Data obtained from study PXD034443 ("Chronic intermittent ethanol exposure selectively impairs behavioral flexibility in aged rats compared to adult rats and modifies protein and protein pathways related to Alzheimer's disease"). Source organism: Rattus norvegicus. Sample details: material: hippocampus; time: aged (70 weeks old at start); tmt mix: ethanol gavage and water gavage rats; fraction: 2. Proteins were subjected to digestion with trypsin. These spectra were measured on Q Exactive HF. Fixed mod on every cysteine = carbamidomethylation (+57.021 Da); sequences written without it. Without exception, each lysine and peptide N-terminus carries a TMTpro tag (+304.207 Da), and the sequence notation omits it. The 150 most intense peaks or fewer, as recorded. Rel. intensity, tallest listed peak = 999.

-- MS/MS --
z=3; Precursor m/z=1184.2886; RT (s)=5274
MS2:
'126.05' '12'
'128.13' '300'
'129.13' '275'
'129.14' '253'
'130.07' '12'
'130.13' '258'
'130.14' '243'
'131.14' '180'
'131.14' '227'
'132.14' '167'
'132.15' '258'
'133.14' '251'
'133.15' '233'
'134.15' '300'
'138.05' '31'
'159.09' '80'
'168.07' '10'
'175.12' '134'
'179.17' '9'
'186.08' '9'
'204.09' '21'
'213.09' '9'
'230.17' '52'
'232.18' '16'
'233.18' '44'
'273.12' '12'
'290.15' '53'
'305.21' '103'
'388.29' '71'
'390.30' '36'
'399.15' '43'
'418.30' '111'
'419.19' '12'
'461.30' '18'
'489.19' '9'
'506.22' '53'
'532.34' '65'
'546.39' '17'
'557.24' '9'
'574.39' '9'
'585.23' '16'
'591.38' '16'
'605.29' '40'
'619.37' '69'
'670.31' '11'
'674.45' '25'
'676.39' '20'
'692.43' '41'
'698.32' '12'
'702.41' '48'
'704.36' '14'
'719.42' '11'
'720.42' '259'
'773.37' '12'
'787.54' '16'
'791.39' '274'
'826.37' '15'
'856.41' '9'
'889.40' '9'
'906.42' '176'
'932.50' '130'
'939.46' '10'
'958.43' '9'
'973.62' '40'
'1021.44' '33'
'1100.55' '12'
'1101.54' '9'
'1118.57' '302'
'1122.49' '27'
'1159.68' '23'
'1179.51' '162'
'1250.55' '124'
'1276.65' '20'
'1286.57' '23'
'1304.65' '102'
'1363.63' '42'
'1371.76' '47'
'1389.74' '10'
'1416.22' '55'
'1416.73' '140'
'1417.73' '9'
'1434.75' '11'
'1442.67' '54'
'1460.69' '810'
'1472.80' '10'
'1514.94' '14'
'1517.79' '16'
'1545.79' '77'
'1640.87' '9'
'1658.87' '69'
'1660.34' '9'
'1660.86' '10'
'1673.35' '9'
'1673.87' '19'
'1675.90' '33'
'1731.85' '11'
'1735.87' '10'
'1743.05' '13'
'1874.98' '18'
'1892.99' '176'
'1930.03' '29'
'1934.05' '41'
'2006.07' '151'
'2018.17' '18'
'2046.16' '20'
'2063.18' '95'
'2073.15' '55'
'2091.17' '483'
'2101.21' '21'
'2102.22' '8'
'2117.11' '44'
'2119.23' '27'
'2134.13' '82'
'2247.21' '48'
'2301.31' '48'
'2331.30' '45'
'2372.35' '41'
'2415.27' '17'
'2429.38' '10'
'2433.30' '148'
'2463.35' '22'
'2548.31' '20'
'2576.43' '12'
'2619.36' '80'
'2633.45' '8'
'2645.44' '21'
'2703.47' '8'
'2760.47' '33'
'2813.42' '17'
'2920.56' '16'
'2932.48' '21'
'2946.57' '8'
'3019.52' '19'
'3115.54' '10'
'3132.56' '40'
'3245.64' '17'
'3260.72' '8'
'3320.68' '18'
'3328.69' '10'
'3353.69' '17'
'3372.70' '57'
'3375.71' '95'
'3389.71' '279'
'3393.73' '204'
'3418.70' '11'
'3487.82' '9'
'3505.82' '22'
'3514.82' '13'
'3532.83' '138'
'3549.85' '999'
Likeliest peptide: LNSTPDADWLQLKPLAGTDDSVVSEDR (prob. 99%)
Mods: only the fixed ones; Monoisotopic mass: 3549.8448 Da; Intensity explained: 75%; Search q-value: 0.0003; Precursor neutral mass: 3549.844 Da; Residues the ladder does not order: P5-D6
Peak identities: 128.13 -> reporter | 129.13 -> reporter | 129.14 -> reporter | 130.13 -> reporter | 130.14 -> reporter | 131.14 -> reporter | 131.14 -> reporter | 132.14 -> reporter | 132.15 -> reporter | 133.14 -> reporter | 133.15 -> reporter | 134.15 -> reporter | 159.09 -> W immonium | 175.12 -> y1 | 213.09 -> internal-PD | 273.12 -> y2-NH3 | 290.15 -> y2 | 305.21 -> whole tag | 390.30 -> a1 | 399.15 -> internal-PDAD | 418.30 -> b1 | 419.19 -> y3 | 489.19 -> y4-NH3 | 506.22 -> y4 | 532.34 -> b2 | 546.39 -> internal-LK | 585.23 -> internal-PDADW | 591.38 -> a3 | 605.29 -> y5 | 619.37 -> b3 | 674.45 -> internal-QLK | 692.43 -> a4 | 698.32 -> internal-PDADWL | 702.41 -> b4-H2O | 704.36 -> y6 | 720.42 -> b4 | 773.37 -> y7-H2O | 787.54 -> internal-LQLK | 791.39 -> y7 | 889.40 -> y8-NH3 | 906.42 -> y8 | 932.50 -> b6 | 1021.44 -> y9 | 1100.55 -> b8-H2O | 1101.54 -> b8-NH3 | 1118.57 -> b8 | 1122.49 -> y10 | 1179.51 -> y11 | 1250.55 -> y12 | 1276.65 -> a9 | 1304.65 -> b9 | 1363.63 -> y13 | 1416.22 -> y23^2+ | 1416.73 -> y23^2+ isotope | 1442.67 -> y14-H2O | 1460.69 -> y14 | 1517.79 -> a11 | 1545.79 -> b11 | 1640.87 -> b12-H2O | 1658.87 -> b12 | 1874.98 -> y15-H2O | 1892.99 -> y15 | 2006.07 -> y16 | 2063.18 -> a13 | 2073.15 -> b13-H2O | 2091.17 -> b13 | 2117.11 -> y17-NH3 | 2134.13 -> y17 | 2247.21 -> y18 | 2301.31 -> b15 | 2372.35 -> b16 | 2415.27 -> y19-H2O | 2429.38 -> b17 | 2433.30 -> y19 | 2548.31 -> y20 | 2619.36 -> y21 | 2645.44 -> b19 | 2760.47 -> b20 | 2813.42 -> y23-H2O | 2932.48 -> y24 | 2946.57 -> b22 | 3019.52 -> y25 | 3115.54 -> y26-H2O